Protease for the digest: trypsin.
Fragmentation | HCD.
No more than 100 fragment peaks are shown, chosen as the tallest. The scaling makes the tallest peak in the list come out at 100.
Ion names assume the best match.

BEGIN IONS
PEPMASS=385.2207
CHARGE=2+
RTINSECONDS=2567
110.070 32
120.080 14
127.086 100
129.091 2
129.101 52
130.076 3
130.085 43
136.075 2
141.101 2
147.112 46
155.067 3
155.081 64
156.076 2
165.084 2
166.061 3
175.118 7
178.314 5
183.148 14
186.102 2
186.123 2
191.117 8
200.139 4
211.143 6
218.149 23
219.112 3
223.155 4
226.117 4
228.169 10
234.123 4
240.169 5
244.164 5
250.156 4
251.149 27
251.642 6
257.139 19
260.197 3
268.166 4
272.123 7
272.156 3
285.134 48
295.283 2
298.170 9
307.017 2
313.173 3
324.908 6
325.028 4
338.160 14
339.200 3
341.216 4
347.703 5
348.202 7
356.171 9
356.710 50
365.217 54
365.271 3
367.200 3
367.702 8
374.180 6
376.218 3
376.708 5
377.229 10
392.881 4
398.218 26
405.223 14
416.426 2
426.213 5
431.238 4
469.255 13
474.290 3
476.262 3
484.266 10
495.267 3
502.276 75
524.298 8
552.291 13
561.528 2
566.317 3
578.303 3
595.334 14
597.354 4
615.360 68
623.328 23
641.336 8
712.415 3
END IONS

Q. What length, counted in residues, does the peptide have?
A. 7 residues.

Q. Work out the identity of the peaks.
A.
110.070,Imm-H
120.080,Imm-F
127.086,a2
129.101,y1-H2O
130.085,y1-NH3
147.112,y1
155.081,b2
183.148,int PL-CO
191.117,int FA-CO
200.139,y2-H2O
211.143,int PL
218.149,y2
219.112,int FA
223.155,int LH-CO
240.169,a3
250.156,b3-H2O
251.149,int LH
251.642,y4++
257.139,int HF-CO
268.166,b3
285.134,int HF
348.202,int PLH
356.171,int HFA
356.710,y6++
365.217,y3
376.218,precursor-H2O++
376.708,precursor-NH3++
377.229,a4
398.218,int LHF
405.223,b4
469.255,int LHFA
484.266,y4-H2O
495.267,int PLHF
502.276,y4
524.298,a5
552.291,b5
595.334,a6
615.360,y5
623.328,b6
712.415,y6

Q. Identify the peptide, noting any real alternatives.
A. GPLHFAK (99%)

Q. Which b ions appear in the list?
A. b2, b3, b4, b5 and b6.

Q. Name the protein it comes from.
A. MFS transporter (FGENESH: predicted gene_5.511, A0A0K3CEZ7, Rhodotorula toruloides), residues 572 to 578; the same sequence is also encoded elsewhere (other genes: 3).